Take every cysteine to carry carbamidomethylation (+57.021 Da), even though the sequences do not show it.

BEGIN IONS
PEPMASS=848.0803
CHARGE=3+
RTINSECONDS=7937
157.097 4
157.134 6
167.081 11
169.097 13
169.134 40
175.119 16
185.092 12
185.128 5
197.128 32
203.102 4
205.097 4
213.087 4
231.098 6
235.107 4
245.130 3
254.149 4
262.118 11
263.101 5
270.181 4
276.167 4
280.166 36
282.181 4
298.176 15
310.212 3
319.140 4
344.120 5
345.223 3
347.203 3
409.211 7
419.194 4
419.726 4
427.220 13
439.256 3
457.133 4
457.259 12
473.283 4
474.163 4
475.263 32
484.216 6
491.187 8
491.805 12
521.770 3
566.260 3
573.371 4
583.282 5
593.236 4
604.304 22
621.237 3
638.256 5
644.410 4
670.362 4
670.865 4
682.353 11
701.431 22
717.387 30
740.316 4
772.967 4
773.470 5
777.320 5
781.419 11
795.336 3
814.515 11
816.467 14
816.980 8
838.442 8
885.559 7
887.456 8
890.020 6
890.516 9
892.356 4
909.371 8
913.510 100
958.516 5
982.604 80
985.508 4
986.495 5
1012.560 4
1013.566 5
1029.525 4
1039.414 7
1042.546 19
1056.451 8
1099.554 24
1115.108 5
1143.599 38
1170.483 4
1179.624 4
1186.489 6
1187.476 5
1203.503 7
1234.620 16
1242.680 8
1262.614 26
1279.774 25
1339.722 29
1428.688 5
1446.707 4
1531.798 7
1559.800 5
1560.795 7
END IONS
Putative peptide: FNNDFGVDFFPVTEPVIEGAATR
Estimated probability: 99%
Backbone bonds with an ion: 16 of 22
Protein match: Tryptophan--tRNA ligase (trpS, Q5LWF0)
Order taken from the database: F1-N2, N3-D4, G6-D8, P15-V16, G19-A20
Fragment matches:
* 175.119 = y1 +R
* 276.167 = y2 +T
* 347.203 = y3 +A
* 475.263 = y5 +GA
* 604.304 = y6 +E
* 717.387 = y7 +I
* 913.510 = y9 +PV
* 457.259 = y9++
* 1042.546 = y10 +E
* 1143.599 = y11 +T
* 1242.680 = y12 +V
* 1339.722 = y13 +P
* 670.362 = y13++
* 262.118 = b2 +FN
* 491.187 = b4 +ND
* 638.256 = b5 +F
* 909.371 = b8 +GVD
* 1056.451 = b9 +F
* 1203.503 = b10 +F
* 474.163 = b4-NH3
* 621.237 = b5-NH3
* 777.320 = b7-NH3
* 892.356 = b8-NH3
* 1039.414 = b9-NH3
* 1186.489 = b10-NH3
* 280.166 = int(PVT-H2O)
* 298.176 = int(PVT)
* 310.212 = int(PVI)
* 344.120 = int(NND)
* 419.194 = int(DFGV)
* 427.220 = int(PVTE)
* 439.256 = int(EPVI)
* 670.865 = y13++ isotope

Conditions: The study's record names Alteromonas macleodii and Ruegeria pomeroyi DSS-3. Sample details: strain: DSS-3; material: cells; medium: acetate. Peptides were generated by digestion with trypsin. The spectra were recorded on Orbitrap Fusion.